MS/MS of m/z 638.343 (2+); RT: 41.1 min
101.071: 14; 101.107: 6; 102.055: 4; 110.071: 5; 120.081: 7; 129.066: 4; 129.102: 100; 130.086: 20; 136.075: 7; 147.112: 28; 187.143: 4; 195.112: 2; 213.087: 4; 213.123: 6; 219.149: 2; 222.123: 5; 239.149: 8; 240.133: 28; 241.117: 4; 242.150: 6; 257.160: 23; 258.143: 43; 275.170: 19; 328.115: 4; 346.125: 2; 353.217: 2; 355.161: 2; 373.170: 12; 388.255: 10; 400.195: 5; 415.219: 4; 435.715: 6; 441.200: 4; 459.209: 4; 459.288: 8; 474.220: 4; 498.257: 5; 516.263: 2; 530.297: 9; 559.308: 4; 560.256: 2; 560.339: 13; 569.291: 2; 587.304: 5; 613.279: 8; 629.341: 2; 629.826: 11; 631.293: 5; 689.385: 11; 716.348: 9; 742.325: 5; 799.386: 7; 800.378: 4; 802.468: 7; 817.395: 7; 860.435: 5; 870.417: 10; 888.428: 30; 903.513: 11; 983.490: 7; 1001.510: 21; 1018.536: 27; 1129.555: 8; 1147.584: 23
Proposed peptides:
1) KEDTLETAIQK, confident
Modified residues: none; Elemental formula: C54H94N14O21; Theoretical neutral mass: 1274.6718 Da; Share of listed intensity explained: 86%; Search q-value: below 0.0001
Ions assigned: 101.071 imm. Q, 101.107 a1, 102.055 imm. E, 129.102 y1-18, 130.086 y1-17, 147.112 y1, 240.133 b2-18, 241.117 b2-17, 242.150 internal IQ, 257.160 y2-18, 258.143 b2, 275.170 y2, 328.115 internal EDT-18, 346.125 internal EDT, 355.161 b3-18, 373.170 b3, 388.255 y3, 400.195 b7-18^2+, 415.219 internal LETA, 435.715 b8-18^2+, 459.209 internal EDTL, 459.288 y4, 474.220 b4, 559.308 a5, 560.339 y5, 569.291 b5-18, 587.304 b5, 629.341 parent-18^2+, 629.826 parent-17^2+, 689.385 y6, 716.348 b6, 799.386 b7-18, 800.378 b7-17, 802.468 y7, 817.395 b7, 860.435 a8, 870.417 b8-18, 888.428 b8, 903.513 y8, 983.490 b9-18, 1001.510 b9, 1018.536 y9, 1129.555 b10, 1147.584 y10

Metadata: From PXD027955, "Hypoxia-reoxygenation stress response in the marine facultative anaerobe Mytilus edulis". Sample from Mytilus edulis. Conditions of this sample: material: digestive gland mitochondria; extract: phosphoprotein enrichment; treatment: normoxic control. Proteolytic enzyme: trypsin. Acquisition instrument: Q Exactive.